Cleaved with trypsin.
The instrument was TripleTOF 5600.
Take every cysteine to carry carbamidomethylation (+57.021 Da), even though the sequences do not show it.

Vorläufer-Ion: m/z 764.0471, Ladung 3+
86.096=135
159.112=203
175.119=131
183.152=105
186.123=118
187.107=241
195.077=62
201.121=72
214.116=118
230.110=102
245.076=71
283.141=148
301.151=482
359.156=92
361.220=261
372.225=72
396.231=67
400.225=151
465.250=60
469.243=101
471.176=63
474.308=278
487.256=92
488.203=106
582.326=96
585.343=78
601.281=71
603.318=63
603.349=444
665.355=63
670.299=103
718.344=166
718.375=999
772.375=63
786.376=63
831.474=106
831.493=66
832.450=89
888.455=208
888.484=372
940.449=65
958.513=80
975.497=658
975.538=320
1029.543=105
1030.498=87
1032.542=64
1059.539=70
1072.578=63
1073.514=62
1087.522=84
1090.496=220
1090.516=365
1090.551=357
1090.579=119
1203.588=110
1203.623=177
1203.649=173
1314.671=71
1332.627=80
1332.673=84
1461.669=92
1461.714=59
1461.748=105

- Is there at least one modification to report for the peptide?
  Nope.

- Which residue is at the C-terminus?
  Arginine, R.

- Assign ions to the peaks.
  175.119 → y1
361.220 → y3
474.308 → y4
603.349 → y5
718.375 → y6
888.484 → y8
975.497 → y9
1090.551 → y10
1203.623 → y11
1332.673 → y12
1461.714 → y13
187.107 → b2
301.151 → b3
400.225 → b4
487.256 → b5
1087.522 → b10
585.343 → y5-H2O
1073.514 → y10-NH3
1314.671 → y12-H2O
786.376 → y14-H2O++
283.141 → b3-H2O
469.243 → b5-H2O
582.326 → b6-H2O
159.112 → a2
372.225 → a4
1059.539 → a10
245.076 → internal-DE
359.156 → internal-TQE
488.203 → internal-TQEE
86.096 → immonium L/I

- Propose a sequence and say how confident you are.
  SVNVSLTQEELDSGLDELSVR
Est. probability: 99%

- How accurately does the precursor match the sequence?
  m/z calculated: 764.0518. Resulting error: -6.2 ppm.

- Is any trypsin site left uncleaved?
  Zero missed sites.

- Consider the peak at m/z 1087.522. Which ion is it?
  The identity of the m/z 1087.522 peak is b10: the first 10 residues (SVNVSLTQEE), charge 1+.